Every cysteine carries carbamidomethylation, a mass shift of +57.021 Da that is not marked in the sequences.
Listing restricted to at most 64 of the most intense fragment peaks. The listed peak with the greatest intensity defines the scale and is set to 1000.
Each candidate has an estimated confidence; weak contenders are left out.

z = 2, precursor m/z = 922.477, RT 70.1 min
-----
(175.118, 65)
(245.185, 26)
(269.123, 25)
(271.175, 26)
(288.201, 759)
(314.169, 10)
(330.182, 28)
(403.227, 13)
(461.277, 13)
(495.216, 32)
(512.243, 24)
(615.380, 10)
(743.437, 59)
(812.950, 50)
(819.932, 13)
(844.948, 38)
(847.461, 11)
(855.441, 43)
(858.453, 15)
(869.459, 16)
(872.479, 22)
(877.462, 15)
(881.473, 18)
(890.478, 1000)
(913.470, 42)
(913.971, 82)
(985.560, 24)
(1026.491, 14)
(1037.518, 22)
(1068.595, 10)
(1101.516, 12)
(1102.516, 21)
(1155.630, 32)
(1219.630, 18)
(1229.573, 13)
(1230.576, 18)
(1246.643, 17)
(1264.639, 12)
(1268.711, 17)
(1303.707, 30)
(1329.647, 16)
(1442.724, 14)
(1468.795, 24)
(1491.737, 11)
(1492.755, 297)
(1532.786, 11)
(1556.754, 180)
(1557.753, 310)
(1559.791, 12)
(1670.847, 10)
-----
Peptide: [Delta:H(2)C(2)]-ERAEISM[Oxidation]LEGAVLDIR 0.85
Backbone bonds with an ion: 11 of 15
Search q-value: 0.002
Protein match: Glutathione S-transferase class-mu 26 kDa isozyme (P08515)
Species: Schistosoma japonicum
Measured neutral mass: 1842.939 Da
Ion assignments:
-----
(175.118, 65) = y1
(245.185, 26) = ?
(269.123, 25) = ?
(271.175, 26) = y2-NH3
(288.201, 759) = y2
(314.169, 10) = internal AEI
(330.182, 28) = ?
(403.227, 13) = y3
(461.277, 13) = ?
(495.216, 32) = b4-NH3
(512.243, 24) = b4
(615.380, 10) = y5
(743.437, 59) = y7
(812.950, 50) = y15-CH4SO++
(819.932, 13) = ?
(844.948, 38) = y15++
(847.461, 11) = ?
(855.441, 43) = ?
(858.453, 15) = ?
(869.459, 16) = ?
(872.479, 22) = y8
(877.462, 15) = ?
(881.473, 18) = ?
(890.478, 1000) = prec-CH4SO++
(913.470, 42) = prec-H2O++
(913.971, 82) = prec-NH3++
(985.560, 24) = y9
(1026.491, 14) = ?
(1037.518, 22) = b9-CH4SO
(1068.595, 10) = y10-CH4SO
(1101.516, 12) = b9
(1102.516, 21) = ?
(1155.630, 32) = y11-CH4SO
(1219.630, 18) = y11
(1229.573, 13) = b11
(1230.576, 18) = b11 isotope
(1246.643, 17) = ?
(1264.639, 12) = b12-CH4SO
(1268.711, 17) = y12-CH4SO
(1303.707, 30) = ?
(1329.647, 16) = ?
(1442.724, 14) = ?
(1468.795, 24) = y14-CH4SO
(1491.737, 11) = ?
(1492.755, 297) = b14-CH4SO
(1532.786, 11) = y14
(1556.754, 180) = b14
(1557.753, 310) = b14 isotope
(1559.791, 12) = ?
(1670.847, 10) = ?
-----

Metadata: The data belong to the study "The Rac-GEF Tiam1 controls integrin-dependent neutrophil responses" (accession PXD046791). Sample from Mus musculus. Conditions of this sample: material: neutrophils; treatment: fMLP; bait GST-Rac1-G15A; extract: GST-Rac1-G15A pull-down, high-pH reversed-phase fractions. Digestion protease: trypsin. For these measurements the instrument was Orbitrap Fusion Lumos and fragmentation was done by HCD.